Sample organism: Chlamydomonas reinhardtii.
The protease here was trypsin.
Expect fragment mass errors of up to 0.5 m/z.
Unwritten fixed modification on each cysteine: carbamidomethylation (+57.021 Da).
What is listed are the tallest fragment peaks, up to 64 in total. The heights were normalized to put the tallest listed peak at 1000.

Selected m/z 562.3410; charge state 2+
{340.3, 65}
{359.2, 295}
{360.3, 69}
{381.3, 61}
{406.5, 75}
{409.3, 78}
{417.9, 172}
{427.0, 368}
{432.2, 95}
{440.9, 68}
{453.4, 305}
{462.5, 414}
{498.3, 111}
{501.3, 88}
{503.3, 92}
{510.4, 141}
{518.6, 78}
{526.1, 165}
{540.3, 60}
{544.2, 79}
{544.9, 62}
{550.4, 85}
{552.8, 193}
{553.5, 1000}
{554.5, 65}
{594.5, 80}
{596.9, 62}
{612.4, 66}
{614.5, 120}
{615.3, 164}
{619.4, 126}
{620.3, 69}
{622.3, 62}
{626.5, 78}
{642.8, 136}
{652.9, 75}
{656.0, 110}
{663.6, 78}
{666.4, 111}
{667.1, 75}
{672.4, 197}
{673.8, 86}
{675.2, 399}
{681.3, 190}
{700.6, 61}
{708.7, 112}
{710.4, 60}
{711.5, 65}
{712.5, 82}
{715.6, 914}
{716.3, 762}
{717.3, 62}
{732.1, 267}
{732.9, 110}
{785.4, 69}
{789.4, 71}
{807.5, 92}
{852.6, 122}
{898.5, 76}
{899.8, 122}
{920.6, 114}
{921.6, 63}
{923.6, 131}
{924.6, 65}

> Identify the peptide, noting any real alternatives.
SLAHTLALLGK, very strong

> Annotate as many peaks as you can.
381.3 a4, 409.3 b4, 427.0 y8^2+, 453.4 y9-H2O^2+, 462.5 y9^2+, 501.3 y5, 510.4 b5, 553.5 precursor-H2O^2+, 614.5 y6, 666.4 a7, 715.6 y7, 807.5 b8, 852.6 y8, 920.6 b9, 921.6 b9 isotope, 923.6 y9, 924.6 y9 isotope

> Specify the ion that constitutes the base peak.
What appears at m/z 553.5 is precursor-H2O^2+, namely the whole peptide after loss of water.

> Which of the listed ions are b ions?
b4, b5, b8 and b9.

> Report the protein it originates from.
YqgF/RNase H-like domain-containing protein (CHLRE_09g409951v5, A0A2K3DFI9), residues 190 to 200.